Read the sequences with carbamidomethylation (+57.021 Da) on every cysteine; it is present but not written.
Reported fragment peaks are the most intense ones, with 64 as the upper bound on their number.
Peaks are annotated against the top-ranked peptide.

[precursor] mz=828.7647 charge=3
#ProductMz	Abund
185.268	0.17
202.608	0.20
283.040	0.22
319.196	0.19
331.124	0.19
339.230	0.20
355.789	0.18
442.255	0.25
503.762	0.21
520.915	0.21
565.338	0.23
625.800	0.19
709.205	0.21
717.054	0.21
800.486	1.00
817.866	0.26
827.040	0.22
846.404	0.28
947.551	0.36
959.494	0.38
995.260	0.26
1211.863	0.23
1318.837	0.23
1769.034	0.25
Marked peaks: 319.196 [y3], 800.486 [y8], 947.551 [y9], 846.404 [b8], 959.494 [b9]
Possible sequences:
* VHTQGPPEIFSDTQFPSLLATAK - tentative, 60%
* something unlisted - tentative, 40%
Measured neutral mass: 2483.272 Da

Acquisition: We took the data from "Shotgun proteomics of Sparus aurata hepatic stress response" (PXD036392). Origin (species): Sparus aurata. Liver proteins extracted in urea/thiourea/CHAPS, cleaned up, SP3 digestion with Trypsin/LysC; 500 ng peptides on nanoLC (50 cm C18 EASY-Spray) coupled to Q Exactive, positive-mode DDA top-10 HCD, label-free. Sample details: material: liver; trial: overcrowding; time: 54 days. Cleaved with trypsin. Instrument of acquisition: Q Exactive.